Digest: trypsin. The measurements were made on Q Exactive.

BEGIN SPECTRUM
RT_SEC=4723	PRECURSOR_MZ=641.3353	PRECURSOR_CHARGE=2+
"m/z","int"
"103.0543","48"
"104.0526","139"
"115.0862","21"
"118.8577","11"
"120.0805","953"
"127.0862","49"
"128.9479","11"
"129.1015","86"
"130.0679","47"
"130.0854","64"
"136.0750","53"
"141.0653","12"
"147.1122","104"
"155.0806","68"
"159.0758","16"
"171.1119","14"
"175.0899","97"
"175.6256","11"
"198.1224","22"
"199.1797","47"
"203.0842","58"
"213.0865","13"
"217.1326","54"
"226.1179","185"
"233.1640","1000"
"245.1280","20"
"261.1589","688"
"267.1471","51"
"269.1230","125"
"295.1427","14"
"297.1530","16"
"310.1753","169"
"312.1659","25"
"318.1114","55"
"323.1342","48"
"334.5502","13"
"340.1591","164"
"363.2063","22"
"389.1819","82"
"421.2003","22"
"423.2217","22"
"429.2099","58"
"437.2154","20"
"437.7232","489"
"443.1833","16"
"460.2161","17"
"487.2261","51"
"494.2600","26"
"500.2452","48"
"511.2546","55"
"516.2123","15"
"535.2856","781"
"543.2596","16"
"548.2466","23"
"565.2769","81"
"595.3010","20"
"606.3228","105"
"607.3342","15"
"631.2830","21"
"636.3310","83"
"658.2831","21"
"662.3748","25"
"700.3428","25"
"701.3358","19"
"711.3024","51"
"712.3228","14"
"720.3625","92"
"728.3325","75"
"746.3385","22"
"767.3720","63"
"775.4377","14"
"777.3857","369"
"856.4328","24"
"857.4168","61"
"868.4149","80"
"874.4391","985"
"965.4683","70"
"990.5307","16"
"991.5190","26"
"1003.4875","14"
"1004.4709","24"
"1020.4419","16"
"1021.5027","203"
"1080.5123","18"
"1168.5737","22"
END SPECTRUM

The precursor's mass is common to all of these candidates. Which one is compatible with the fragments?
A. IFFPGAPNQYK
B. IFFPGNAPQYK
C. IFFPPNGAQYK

Candidate B, IFFPGNAPQYK.

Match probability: 99%
Explained peaks: 120.0805 is immonium F; 127.0862 is internal-PG-28; 129.1015 is y1-18; 130.0854 is y1-17; 136.0750 is immonium Y; 147.1122 is y1; 155.0806 is internal-PG; 198.1224 is internal-PQ-28; 217.1326 is internal-FP-28; 226.1179 is internal-PQ; 233.1640 is a2; 245.1280 is internal-FP; 261.1589 is b2; 267.1471 is internal-FF-28; 269.1230 is internal-PGN; 295.1427 is internal-FF; 297.1530 is internal-APQ; 310.1753 is y2; 340.1591 is internal-PGNA; 389.1819 is internal-PQY; 429.2099 is y8-17^2; 437.2154 is internal-PGNAP; 437.7232 is y8^2; 460.2161 is internal-APQY; 511.2546 is y9^2; 535.2856 is y4; 606.3228 is y5; 720.3625 is y6; 777.3857 is y7; 857.4168 is y8-17; 874.4391 is y8; 1004.4709 is y9-17; 1021.5027 is y9; 1168.5737 is y10